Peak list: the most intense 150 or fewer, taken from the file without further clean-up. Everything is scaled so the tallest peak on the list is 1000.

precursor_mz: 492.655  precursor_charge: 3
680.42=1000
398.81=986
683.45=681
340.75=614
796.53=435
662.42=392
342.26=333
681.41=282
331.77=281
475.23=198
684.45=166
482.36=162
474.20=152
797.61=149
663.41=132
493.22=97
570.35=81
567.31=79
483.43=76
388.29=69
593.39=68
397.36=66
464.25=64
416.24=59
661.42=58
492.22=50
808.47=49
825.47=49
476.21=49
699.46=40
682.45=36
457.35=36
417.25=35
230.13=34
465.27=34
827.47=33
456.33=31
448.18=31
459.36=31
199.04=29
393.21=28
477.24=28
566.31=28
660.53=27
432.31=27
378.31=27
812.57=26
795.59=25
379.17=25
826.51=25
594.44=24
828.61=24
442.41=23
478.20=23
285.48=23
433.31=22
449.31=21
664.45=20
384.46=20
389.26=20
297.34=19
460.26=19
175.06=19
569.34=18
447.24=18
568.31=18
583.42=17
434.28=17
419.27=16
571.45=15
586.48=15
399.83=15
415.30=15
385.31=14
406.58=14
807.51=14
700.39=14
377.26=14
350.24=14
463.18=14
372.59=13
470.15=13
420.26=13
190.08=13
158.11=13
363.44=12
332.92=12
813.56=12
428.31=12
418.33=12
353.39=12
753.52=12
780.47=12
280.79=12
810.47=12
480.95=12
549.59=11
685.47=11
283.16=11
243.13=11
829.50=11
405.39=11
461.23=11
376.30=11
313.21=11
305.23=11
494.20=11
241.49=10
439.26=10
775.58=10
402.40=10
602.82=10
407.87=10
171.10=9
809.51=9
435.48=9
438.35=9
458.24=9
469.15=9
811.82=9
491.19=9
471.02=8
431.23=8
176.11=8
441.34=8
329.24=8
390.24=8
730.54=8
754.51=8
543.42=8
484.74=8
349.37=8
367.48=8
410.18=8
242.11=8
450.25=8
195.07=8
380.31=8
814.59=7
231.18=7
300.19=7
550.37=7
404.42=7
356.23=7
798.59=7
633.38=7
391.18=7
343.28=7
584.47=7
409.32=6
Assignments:
680.42: y6
398.81: b5++
683.45: b4
340.75: y6++
796.53: b5
342.26: b4++
681.41: y6 M+1
331.77: y6-H2O++
684.45: b4 M+1
482.36: y4
797.61: b5 M+1
570.35: b3
397.36: y7++
464.25: y4-H2O
442.41: b2
571.45: b3 M+1
Suggested sequence: [+229.1629]-VLQLLPTPIPR, near certain, 99%
PTMs: a TMT 6/10/11-plex tag on the N-terminus
Bond coverage: 5 of 10
Neutral mass: 1474.943 Da
Stretches of unproven order: V1-L2, P6-T7, P8-R11

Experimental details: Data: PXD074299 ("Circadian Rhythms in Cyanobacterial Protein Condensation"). The sample material stems from Synechococcus elongatus PCC 7942 = FACHB-805. Pellet and supernatant proteins chloroform-methanol extracted, trypsin digested, TMT labelled and fractionated; nano C18 Reprosil column, 180 min ACN gradient, Orbitrap Fusion Lumos DDA top20 HCD. The sample: strain: PCC 7942; time: dusk; extract: soluble supernatant fraction. Digestion protease: trypsin. Fragmentation was carried out by CID, with Orbitrap Fusion Lumos as the instrument. The fragment scans are low resolution (about ±0.5 m/z).